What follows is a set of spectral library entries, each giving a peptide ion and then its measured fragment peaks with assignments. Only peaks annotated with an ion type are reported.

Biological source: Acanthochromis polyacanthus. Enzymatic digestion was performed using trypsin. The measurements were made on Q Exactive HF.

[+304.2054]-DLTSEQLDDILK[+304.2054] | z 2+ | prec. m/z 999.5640
    229.118	2 (int LD)
    305.210	15 (cleaved tag)
    344.145	6 (int LDD)
    420.237	100 (b1)
    451.316	72 (y1)
    505.326	7 (a2)
    533.321	32 (b2)
    564.402	24 (y2)
    616.359	10 (b3-H2O)
    634.368	18 (b3)
    677.486	21 (y3)
    703.387	7 (b4-H2O)
    721.409	9 (b4)
    792.516	13 (y4)
    822.445	6 (a5)
    832.428	3 (b5-H2O)
    850.446	22 (b5)
    907.539	7 (y5)
    978.501	23 (b6)
    1020.626	5 (y6)
    1091.582	8 (b7)
    1148.685	3 (y7)
    1206.620	16 (b8)
    1303.622	2 (b9-H2O)
    1321.639	33 (b9)
    1364.749	5 (y9)
    1434.719	11 (b10)
    1465.795	3 (y10)
    1547.799	7 (b11)
    1578.871	4 (y11)
How sure: 99%

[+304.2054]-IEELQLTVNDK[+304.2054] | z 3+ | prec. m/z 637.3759
    101.071	21 (imm(Q))
    102.055	17 (imm(E))
    305.210	39 (cleaved tag)
    418.295	50 (b1)
    451.316	100 (y1)
    547.339	23 (b2)
    566.343	15 (y2)
    663.360	8 (y3-NH3)
    676.380	73 (b3)
    680.386	41 (y3)
    761.465	4 (a4)
    779.451	11 (y4)
    789.463	32 (b4)
    880.504	14 (y5)
    917.521	41 (b5)
    1113.641	10 (b7-H2O)
How sure: 99%